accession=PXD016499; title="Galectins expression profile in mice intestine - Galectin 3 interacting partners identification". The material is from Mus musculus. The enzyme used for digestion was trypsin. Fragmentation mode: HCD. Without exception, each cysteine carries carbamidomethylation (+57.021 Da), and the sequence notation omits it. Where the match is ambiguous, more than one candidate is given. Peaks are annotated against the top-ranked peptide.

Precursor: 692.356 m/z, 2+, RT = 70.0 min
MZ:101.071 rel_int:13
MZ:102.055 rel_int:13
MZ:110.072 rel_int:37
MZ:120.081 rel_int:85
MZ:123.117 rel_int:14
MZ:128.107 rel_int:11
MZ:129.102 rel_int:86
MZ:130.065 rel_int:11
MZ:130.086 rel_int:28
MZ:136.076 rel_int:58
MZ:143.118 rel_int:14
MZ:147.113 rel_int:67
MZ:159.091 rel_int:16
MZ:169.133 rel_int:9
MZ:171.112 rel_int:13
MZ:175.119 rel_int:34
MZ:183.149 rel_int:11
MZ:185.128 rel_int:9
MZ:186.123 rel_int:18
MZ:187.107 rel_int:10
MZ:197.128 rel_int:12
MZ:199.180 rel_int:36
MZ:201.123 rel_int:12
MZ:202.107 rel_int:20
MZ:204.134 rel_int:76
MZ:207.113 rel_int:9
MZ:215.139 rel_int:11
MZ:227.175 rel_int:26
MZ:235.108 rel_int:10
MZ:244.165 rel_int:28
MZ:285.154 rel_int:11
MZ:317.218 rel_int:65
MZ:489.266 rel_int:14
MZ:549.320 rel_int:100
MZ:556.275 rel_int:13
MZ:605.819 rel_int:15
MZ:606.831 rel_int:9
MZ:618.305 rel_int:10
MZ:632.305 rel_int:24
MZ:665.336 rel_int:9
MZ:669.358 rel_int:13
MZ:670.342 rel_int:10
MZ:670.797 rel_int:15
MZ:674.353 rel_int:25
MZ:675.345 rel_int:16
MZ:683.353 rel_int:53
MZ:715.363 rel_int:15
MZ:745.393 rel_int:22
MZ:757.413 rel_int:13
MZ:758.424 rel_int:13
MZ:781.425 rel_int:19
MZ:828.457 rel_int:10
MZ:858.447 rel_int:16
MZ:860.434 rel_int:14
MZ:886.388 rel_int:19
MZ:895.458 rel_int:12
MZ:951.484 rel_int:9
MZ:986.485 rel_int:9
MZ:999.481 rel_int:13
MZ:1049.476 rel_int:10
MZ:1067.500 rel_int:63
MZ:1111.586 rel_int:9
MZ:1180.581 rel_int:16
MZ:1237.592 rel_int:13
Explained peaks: 147.113 = y1; 204.134 = y2; 317.218 = y3; 489.266 = y5; 618.305 = y6; 715.363 = y7; 828.457 = y8; 549.320 = y10^2; 606.831 = y11^2; 556.275 = b4; 669.358 = b5; 895.458 = b7; 1067.500 = b9; 1180.581 = b10; 1237.592 = b11; 129.102 = y1-H2O; 130.086 = y1-NH3; 186.123 = y2-H2O; 187.107 = y2-NH3; 1049.476 = b9-H2O; 683.353 = precursor-H2O^2; 102.055 = immonium E
Match: (+42.01)-EDLRLPEGDLGK
Match confidence: 80%
Neutral mass: 1382.697 Da